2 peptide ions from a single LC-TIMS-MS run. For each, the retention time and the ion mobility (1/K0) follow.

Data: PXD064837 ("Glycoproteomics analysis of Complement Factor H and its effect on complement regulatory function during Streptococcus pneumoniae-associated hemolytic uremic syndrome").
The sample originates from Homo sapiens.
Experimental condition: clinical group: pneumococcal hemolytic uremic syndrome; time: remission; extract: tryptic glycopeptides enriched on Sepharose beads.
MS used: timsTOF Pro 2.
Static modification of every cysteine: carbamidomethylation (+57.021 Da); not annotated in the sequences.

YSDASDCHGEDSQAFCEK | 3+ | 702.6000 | 6.3 min | 0.879
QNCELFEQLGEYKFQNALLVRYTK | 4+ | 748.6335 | 17.7 min | 0.995